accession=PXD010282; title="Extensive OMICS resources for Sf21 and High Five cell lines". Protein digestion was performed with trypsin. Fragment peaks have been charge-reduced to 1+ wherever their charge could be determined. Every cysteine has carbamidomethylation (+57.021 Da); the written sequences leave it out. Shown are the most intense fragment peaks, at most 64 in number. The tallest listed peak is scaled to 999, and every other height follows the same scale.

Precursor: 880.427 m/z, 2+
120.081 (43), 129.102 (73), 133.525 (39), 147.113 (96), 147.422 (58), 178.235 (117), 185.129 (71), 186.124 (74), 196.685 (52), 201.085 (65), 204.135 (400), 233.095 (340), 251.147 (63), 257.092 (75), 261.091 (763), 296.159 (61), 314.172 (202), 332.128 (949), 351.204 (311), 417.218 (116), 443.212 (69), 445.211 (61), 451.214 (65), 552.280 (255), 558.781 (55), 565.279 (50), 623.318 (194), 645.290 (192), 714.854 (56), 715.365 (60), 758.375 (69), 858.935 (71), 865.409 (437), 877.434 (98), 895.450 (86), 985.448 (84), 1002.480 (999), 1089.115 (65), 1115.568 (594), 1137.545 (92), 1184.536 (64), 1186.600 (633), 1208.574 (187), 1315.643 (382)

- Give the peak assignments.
  y1+ +K 147.113
y2+ +G 204.135
y3+ +F 351.204
y5+ +SN 552.280
y6+ +A 623.318
y8+ +NQ 865.409
y9+ +H 1002.480
y10+ +L 1115.568
y11+ +A 1186.600
y12+ +E 1315.643
y13++ +L 714.854
b2+ +ME 261.091
b3+ +A 332.128
b4+ +L 445.211
b6+ +EA 645.290
b7+ +L 758.375
b8+ +H 895.450
b10+ +NQ 1137.545
b11+ +A 1208.574
y1-H2O+ 129.102
y2-H2O+ 186.124
y9-NH3+ 985.448
b8-H2O+ 877.434
a2+ 233.095
a4+ 417.218
internal AL 185.129
internal EAL-H2O 296.159
internal EAL 314.172
internal EALE 443.212
imm F 120.081

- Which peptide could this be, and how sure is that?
  MEALEALHNQASNFGK
Probability: 99%
Alternatives: n/a